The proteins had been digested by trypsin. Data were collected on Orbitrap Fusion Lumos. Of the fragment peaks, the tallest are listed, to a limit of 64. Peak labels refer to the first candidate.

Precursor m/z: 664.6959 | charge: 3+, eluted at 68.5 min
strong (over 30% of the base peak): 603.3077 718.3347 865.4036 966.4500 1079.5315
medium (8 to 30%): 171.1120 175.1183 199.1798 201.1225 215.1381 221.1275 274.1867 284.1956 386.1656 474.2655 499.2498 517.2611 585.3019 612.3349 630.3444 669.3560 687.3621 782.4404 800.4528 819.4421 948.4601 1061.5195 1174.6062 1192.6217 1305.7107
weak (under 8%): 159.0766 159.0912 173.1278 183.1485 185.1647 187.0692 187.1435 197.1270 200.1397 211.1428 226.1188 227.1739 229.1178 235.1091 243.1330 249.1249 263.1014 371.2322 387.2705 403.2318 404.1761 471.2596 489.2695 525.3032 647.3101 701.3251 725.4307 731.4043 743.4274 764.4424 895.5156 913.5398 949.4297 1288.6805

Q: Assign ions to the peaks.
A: internal GT at 159.0766, b2 at 171.1120, internal LS-28 at 173.1278, y1 at 175.1183, internal LT-28 at 187.1435, internal LT-18 at 197.1270, internal IL-28 at 199.1798, internal LS at 201.1225, internal LT at 215.1381, internal TF-28 at 221.1275, internal IL at 227.1739, internal EV at 229.1178, internal FD-28 at 235.1091, internal TF at 249.1249, internal FD at 263.1014, y2 at 274.1867, b3 at 284.1956, b4 at 371.2322, y3 at 403.2318, y4 at 474.2655, y5-18 at 585.3019, y5 at 603.3077, b8-18 at 669.3560, b8 at 687.3621, y6 at 718.3347, b9-18 at 782.4404, b9 at 800.4528, y7 at 865.4036, b10-18 at 895.5156, b10 at 913.5398, y8-17 at 949.4297, y8 at 966.4500, y9-18 at 1061.5195, y9 at 1079.5315, y10-18 at 1174.6062, y10 at 1192.6217, y11-17 at 1288.6805, y11 at 1305.7107

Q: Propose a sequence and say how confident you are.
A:
#1 GILSGTSALLLTFDEAEVR (0.99)

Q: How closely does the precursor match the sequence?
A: Error in ppm: +4.2 (calculated m/z 664.6931).